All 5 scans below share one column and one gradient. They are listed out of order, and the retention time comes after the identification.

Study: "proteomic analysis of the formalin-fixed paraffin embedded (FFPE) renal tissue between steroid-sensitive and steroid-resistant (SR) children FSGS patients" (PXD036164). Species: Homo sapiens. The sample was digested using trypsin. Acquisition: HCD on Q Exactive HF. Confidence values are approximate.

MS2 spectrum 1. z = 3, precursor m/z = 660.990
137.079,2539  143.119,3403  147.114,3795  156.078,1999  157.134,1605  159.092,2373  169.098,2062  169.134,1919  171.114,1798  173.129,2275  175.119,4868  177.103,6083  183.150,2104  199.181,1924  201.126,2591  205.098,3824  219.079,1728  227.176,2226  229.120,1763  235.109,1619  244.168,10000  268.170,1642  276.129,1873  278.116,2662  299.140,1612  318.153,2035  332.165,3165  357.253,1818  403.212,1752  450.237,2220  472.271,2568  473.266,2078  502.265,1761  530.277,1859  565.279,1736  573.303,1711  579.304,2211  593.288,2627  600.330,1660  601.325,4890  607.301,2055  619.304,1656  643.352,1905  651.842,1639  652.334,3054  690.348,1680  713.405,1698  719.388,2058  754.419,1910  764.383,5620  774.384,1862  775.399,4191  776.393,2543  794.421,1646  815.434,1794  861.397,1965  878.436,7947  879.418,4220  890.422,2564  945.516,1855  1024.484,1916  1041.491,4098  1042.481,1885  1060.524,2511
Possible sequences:
1. GFAVM(ox)ALAYYNYEDLPK | 0.99
Peak identities:
- y1, 147.114
- a2, 177.103
- b2, 205.098
- y2, 244.168
- b3, 276.129
- int AVM(ox), 318.153
- int M(ox)AL, 332.165
- y3, 357.253
- y4, 472.271
- b6, 593.288
- y5, 601.325
- b8-CH4SO, 713.405
- y6, 764.383
- y7-NH3, 861.397
- y7, 878.436
- y8-NH3, 1024.484
- y8, 1041.491
Eluted at 57.7 min

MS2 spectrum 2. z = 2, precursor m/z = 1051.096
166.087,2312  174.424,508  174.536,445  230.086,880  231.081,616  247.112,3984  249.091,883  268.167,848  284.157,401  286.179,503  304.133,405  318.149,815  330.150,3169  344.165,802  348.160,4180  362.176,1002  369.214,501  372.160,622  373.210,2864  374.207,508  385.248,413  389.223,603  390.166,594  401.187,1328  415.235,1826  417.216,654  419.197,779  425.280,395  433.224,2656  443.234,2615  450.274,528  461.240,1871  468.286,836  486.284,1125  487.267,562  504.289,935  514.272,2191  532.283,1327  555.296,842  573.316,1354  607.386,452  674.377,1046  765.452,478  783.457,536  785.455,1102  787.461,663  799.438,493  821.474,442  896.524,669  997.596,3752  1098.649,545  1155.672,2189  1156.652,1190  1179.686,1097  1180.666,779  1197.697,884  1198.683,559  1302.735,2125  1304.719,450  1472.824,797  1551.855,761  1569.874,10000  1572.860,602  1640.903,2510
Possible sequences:
1. VM(ox)TIAPGLFGTPLLTSLPEK | 0.99
Peak identities:
- int M(ox)T-H2O, 231.081
- b2, 247.112
- int M(ox)T, 249.091
- int PGL, 268.167
- int TIA, 286.179
- b3-H2O, 330.150
- int M(ox)TI-H2O, 344.165
- b3, 348.160
- int M(ox)TI, 362.176
- int GTPL, 369.214
- y3, 373.210
- int PGLF, 415.235
- int TPLL, 425.280
- b4-H2O, 443.234
- b4, 461.240
- y4-H2O, 468.286
- y4, 486.284
- a5, 504.289
- b5-H2O, 514.272
- b5, 532.283
- y5, 573.316
- y6, 674.377
- y15++, 785.455
- y7, 787.461
- b8, 799.438
- y9, 997.596
- y10, 1098.649
- y11, 1155.672
- y12, 1302.735
- y14, 1472.824
- y15-H2O, 1551.855
- y15, 1569.874
- y16, 1640.903
Eluted at 70.4 min

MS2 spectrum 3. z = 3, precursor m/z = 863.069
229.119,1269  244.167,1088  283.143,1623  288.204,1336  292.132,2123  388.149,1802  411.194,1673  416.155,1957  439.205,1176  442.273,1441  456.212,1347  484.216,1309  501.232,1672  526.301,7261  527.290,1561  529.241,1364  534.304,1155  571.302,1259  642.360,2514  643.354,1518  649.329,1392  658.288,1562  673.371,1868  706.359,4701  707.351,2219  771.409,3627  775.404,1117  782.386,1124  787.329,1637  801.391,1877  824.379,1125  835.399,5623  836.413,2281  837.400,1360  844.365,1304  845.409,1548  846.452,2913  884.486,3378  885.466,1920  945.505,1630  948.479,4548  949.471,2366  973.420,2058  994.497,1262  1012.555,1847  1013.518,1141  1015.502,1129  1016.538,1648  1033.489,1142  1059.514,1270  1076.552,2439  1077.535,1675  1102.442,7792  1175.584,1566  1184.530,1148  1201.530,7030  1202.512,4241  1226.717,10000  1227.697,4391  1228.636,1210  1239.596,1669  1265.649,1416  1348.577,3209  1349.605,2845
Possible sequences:
1. DYHIEEGEEVFYQLEGDM(ox)VLR | 0.99
Peak identities:
- y2, 288.204
- b3, 416.155
- b4, 529.241
- y4, 534.304
- y6-CH4SO, 642.360
- y5, 649.329
- b5, 658.288
- y6, 706.359
- b6, 787.329
- y7, 835.399
- y8-CH4SO, 884.486
- y8, 948.479
- y9-NH3, 1059.514
- y9, 1076.552
- b9, 1102.442
- y10, 1239.596
- b11, 1348.577
Eluted at 59.3 min

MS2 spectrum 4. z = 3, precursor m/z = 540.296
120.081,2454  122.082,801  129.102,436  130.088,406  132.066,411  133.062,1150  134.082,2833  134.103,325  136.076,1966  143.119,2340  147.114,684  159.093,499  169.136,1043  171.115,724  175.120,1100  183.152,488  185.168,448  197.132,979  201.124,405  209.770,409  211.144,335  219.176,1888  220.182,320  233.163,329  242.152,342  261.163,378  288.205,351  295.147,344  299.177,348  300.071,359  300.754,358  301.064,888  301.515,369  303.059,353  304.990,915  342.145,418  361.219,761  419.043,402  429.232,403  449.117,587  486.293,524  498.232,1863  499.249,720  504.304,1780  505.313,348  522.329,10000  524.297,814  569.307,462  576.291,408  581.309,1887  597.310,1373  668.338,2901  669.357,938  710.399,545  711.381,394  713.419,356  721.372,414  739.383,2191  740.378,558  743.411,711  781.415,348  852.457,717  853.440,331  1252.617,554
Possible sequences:
1. AVPVWDVLASGYVSR | 0.99
Peak identities:
- imm Y, 136.076
- a2, 143.119
- imm W, 159.093
- b2, 171.115
- y1, 175.120
- y3, 361.219
- y5, 581.309
- b6, 668.338
- y7-H2O, 721.372
- y7, 739.383
- y8, 852.457
- y11, 1252.617
Eluted at 64.9 min

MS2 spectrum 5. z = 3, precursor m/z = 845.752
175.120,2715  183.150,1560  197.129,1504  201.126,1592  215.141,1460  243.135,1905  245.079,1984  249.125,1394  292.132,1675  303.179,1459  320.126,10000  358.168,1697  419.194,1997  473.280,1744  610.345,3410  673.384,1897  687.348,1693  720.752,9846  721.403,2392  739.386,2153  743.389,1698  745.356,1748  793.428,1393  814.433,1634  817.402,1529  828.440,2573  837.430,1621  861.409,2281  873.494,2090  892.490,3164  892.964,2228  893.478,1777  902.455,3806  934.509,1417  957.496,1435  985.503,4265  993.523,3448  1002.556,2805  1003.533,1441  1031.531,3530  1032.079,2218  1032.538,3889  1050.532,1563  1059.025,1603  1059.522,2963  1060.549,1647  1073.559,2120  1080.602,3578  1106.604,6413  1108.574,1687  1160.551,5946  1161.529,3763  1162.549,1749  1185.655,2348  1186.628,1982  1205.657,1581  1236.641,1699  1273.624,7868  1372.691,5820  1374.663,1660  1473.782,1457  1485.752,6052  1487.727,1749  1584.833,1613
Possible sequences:
1. DGFVM(ox)GEGAAVLVLEEYEHAVQR | 0.99
Peak identities:
- y1, 175.120
- a3, 292.132
- y2, 303.179
- b3, 320.126
- b4, 419.194
- y4, 473.280
- y5, 610.345
- y6, 739.386
- y12++, 743.389
- y14++, 828.440
- y7, 902.455
- y18++, 985.503
- y19++, 1059.025
- y19++ isotope, 1059.522
- y20++, 1108.574
- y9, 1160.551
- y10, 1273.624
- y11, 1372.691
- y12, 1485.752
- y13, 1584.833
Eluted at 70.2 min